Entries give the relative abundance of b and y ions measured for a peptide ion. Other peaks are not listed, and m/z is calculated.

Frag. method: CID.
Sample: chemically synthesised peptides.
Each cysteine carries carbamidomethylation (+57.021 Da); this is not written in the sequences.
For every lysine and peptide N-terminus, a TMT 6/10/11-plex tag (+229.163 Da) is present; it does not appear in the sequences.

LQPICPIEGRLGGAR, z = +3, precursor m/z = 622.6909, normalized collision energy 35
315.196 12 y6++
343.254 73 b1
360.199 11 y4
408.228 2 y8++
471.313 77 b2
473.283 17 y5
513.296 19 y10++
568.366 4 b3
593.311 11 y11++
649.854 3 y12++
681.450 35 b4
686.406 6 y7
697.395 12 b10++
698.380 100 y13++
753.937 61 b11++
762.409 23 y14++
782.448 2 b12++
810.958 8 b13++
815.448 3 y8
841.480 30 b5
846.477 27 b14++
1025.585 4 y10
1051.617 2 b7
1180.660 15 b8
1185.616 1 y11

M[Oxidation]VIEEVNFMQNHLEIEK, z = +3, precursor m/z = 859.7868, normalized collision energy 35
376.276 46 y1
377.206 15 b1
499.298 15 y6++
505.318 46 y2
556.319 8 y7++
589.358 8 b3
618.402 54 y3
685.869 8 y9++
718.401 8 b4
747.445 100 y4
759.403 23 y10++
816.424 23 y11++
847.443 15 b5
915.958 23 b13++
930.480 8 y13++
946.512 15 b6
980.479 54 b14++
995.001 8 y14++
997.588 23 y6
1037.021 31 b15++
1051.543 15 y15++
1060.555 15 b7
1101.077 31 y16++
1111.631 15 y7
1207.623 15 b8
1239.689 8 y8
1338.663 8 b9
1466.722 8 b10
1580.765 8 b11

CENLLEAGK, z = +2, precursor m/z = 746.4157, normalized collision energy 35
376.276 12 y1
390.201 18 b1
433.297 29 y2
504.334 72 y3
519.243 28 b2
633.377 100 y4
859.545 59 y6
973.588 34 y7
988.497 61 b6
1059.534 23 b7
1102.631 17 y8
1116.556 9 b8

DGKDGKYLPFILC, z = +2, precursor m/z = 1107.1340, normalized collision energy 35
345.197 5 b1
644.895 6 b6++
649.338 10 y5
726.427 18 b7++
727.899 1 y10++
759.477 4 b3
762.422 3 y6
782.969 42 b8++
831.495 8 b9++
874.503 59 b4
905.029 65 b10++
906.528 1 y11++
925.485 1 y7
931.525 2 b5
935.039 50 y12++
961.571 98 b11++
1018.113 100 b12++
1282.743 2 y8
1288.783 4 b6
1339.765 37 y9
1451.846 8 b7
1454.792 2 y10
1564.930 24 b8
1869.071 7 y12

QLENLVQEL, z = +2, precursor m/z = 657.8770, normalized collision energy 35
261.145 8 y2
389.203 28 y3
471.313 3 b2
488.271 10 y4
600.355 15 b3
601.356 23 y5
714.398 5 b4
715.398 5 y6
827.482 28 b5
926.551 100 b6
1054.609 43 b7

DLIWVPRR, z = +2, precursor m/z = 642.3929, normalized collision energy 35
331.220 4 y2
345.197 49 b1
413.756 4 y6++
428.273 13 y3
458.281 18 b2
470.298 65 y7++
527.341 11 y4
555.337 36 b7++
571.365 35 b3
713.421 22 y5
757.445 25 b4
826.505 7 y6
856.513 58 b5
939.589 44 y7
953.566 2 b6
1109.667 100 b7

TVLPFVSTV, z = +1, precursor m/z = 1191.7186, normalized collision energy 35
331.218 1 b1
430.286 27 b2
543.370 100 b3
640.423 5 b4
649.356 15 y6
762.440 10 y7
787.492 54 b5
861.508 1 y8
886.560 98 b6
973.592 42 b7
1074.640 27 b8

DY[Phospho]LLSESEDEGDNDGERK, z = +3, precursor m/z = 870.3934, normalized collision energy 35
266.692 9 y2++
331.213 3 y3++
345.197 9 b1
359.724 100 y4++
376.276 36 y1
417.238 4 y5++
474.259 63 y6++
532.377 4 y2
560.283 38 y8++
588.227 10 b2
624.805 78 y9++
661.419 5 y3
682.318 19 y10++
701.311 18 b3
718.441 17 y4
746.839 9 y11++
790.355 55 y12++
814.395 28 b4
833.468 15 y5
854.877 28 y13++
898.393 11 y14++
901.427 7 b5
947.511 10 y6
954.935 17 y15++
1011.477 5 y16++
1030.470 20 b6
1062.538 4 y7
1117.502 9 b7
1119.559 6 y8
1132.991 7 y17++
1246.544 7 b8
1248.602 6 y9
1361.571 34 b9
1363.629 9 y10
1490.614 12 b10
1492.671 4 y11
1547.635 2 b11
1662.662 18 b12
1795.778 2 y14
1891.732 12 b14

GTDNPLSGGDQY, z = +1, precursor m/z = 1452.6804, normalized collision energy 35
503.266 29 b3
617.309 21 b4
626.242 1 y6
714.362 7 b5
827.446 22 b6
836.378 8 y8
914.478 20 b7
950.421 5 y9
971.500 8 b8
1028.521 9 b9
1143.548 100 b10
1271.607 32 b11

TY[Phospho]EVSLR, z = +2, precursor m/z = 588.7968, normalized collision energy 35
175.119 29 y1
288.203 36 y2
331.218 10 b1
375.235 34 y3
474.303 86 y4
574.248 15 b2
603.346 4 y5
703.290 100 b3
802.359 86 b4
846.376 16 y6
889.391 29 b5
1002.475 29 b6

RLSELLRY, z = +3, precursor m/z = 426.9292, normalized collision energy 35
182.081 10 y1
193.639 20 b1++
293.697 10 b3++
338.182 10 y2
358.219 90 b4++
414.761 60 b5++
451.266 50 y3
471.303 100 b6++
564.350 60 y4
693.393 10 y5